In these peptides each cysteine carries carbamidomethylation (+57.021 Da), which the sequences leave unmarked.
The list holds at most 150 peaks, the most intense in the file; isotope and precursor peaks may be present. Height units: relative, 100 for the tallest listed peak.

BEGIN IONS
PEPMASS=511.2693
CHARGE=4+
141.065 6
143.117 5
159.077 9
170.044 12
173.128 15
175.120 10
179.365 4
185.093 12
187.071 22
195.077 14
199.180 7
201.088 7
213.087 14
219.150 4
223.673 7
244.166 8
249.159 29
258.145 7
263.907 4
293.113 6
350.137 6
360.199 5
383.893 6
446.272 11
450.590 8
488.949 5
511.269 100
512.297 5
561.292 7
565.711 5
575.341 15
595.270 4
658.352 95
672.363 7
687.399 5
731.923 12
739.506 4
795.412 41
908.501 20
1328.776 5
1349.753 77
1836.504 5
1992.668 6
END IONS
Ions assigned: 141.065 = internal TG-H2O, 159.077 = internal TG, 175.120 = y1, 187.071 = internal GE, 201.088 = internal AE, 213.087 = b2-H2O, 293.113 = internal EY, 350.137 = internal GEY, 383.893 = y10+++, 446.272 = y4, 450.590 = y12+++, 511.269 = precursor++++, 575.341 = y10++, 658.352 = y6, 731.923 = y13++, 795.412 = y7, 908.501 = y8, 1349.753 = y12
ID: ETGEYIAELKLHPDVTAR (prob. 99%)
Monoisotopic mass: 2041.0480 Da
Mass error: +0.0 ppm
Matched intensity: 71%
Backbone bonds with an ion: 8 of 17
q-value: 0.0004
Order not shown by the fragments: E1-Y5, A7-E8, L9-K10, P13-D14, V15-A17

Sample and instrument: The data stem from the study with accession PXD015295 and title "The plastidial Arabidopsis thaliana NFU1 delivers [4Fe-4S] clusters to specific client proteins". The origin of the sample is Arabidopsis thaliana. Recorded for this sample: material: seedlings; time: 14 days; extract: anti-GFP co-immunoprecipitate. Proteolysis was carried out with trypsin. The measurements were made on Q Exactive. Fragment m/z values are singly charged equivalents where a charge could be assigned, and as recorded otherwise.